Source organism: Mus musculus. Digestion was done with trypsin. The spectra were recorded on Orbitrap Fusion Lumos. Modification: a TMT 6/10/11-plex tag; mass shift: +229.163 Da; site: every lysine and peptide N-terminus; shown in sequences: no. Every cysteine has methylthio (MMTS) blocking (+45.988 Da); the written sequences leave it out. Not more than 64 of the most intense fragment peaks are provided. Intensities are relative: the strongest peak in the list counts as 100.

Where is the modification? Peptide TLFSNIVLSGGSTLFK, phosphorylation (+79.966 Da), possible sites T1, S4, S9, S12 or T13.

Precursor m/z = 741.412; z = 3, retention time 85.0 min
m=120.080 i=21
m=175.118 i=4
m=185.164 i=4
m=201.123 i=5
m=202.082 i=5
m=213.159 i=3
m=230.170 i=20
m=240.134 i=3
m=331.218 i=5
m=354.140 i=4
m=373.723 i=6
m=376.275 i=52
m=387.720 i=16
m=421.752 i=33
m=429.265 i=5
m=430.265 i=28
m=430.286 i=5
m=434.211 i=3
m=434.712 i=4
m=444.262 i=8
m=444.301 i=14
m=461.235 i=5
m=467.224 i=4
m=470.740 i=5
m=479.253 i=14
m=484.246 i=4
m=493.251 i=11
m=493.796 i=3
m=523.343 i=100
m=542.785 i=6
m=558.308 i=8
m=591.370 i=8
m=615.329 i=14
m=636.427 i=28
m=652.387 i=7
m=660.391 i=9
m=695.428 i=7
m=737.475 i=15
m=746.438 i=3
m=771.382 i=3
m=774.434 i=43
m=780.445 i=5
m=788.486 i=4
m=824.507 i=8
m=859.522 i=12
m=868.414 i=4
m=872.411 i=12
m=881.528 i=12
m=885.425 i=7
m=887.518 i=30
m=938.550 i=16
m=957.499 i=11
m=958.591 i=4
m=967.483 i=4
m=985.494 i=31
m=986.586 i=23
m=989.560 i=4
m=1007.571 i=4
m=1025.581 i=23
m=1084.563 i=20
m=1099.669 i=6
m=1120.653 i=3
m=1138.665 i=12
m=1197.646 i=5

The modification is placed on S4, which gives TLFS[+79.9663]NIVLSGGSTLFK. The assignment to S4 agrees with b1 at 331.218, b2 at 444.301 and b3 at 591.370, while the assignment to T1 does not. Take b6 at 985.494, y8 at 1025.581 and b7 at 1084.563: this evidence fits S4 and not S9. It is S4, and not S12, that fits b6 at 985.494, y8 at 1025.581 and b7 at 1084.563.

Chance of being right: 0.99
What each peak is: 523.34 is y2, 376.28 is y1, 774.43 is b5-H3PO4, 985.49 is b6, 887.52 is b6-H3PO4, 636.43 is y3, 1025.58 is y8, 986.59 is b7-H3PO4, 120.08 is F immonium, 230.17 is tag ion, 1084.56 is b7, 938.55 is y7, 737.48 is y4, 444.30 is b2, 1138.67 is y9, 872.41 is b5, 881.53 is y6, 957.50 is a6, 660.39 is b4-H3PO4, 824.51 is y5, 591.37 is b3, 1099.67 is b8-H3PO4, 331.22 is b1, 201.12 is int(LS), 202.08 is int(SGG), 1197.65 is b8, 967.48 is b6-H2O, 1007.57 is y8-H2O, 185.16 is int(IV-CO), 1120.65 is y9-H2O, 213.16 is int(IV)